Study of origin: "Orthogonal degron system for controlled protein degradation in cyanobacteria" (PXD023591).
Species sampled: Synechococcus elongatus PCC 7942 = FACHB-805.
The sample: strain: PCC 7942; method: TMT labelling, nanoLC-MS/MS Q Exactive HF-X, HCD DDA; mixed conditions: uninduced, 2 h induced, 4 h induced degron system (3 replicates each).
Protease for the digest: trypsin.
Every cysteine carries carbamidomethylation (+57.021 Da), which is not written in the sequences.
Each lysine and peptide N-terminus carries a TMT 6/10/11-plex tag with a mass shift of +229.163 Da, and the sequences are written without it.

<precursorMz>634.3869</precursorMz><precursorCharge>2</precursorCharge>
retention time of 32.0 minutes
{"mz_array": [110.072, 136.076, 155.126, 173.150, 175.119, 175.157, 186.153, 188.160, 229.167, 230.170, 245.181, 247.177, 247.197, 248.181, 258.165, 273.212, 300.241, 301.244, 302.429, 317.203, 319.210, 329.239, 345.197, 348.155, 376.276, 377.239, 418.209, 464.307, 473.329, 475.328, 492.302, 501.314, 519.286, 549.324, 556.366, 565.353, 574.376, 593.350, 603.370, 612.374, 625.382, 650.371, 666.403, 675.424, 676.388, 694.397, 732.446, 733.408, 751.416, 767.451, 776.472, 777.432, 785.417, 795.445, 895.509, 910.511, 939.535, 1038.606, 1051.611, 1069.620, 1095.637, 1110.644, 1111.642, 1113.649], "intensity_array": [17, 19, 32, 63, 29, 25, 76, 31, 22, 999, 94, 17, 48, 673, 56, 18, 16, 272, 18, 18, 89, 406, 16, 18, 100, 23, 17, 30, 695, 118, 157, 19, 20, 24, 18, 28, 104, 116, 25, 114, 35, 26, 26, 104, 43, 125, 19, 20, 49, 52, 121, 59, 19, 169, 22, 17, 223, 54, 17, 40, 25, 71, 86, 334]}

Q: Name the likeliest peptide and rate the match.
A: VYTTTPK (99%)

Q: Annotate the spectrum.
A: 136.076 is imm Y | 230.170 is whole tag | 301.244 is a(1) | 329.239 is b(1) | 376.276 is y(1) | 464.307 is a(2) | 473.329 is y(2) | 492.302 is b(2) | 556.366 is y(3)-H2O | 565.353 is a(3) | 574.376 is y(3) | 593.350 is b(3) | 625.382 is prec-H2O++ | 666.403 is a(4) | 675.424 is y(4) | 676.388 is b(4)-H2O | 694.397 is b(4) | 767.451 is a(5) | 776.472 is y(5) | 777.432 is b(5)-H2O | 795.445 is b(5) | 939.535 is y(6)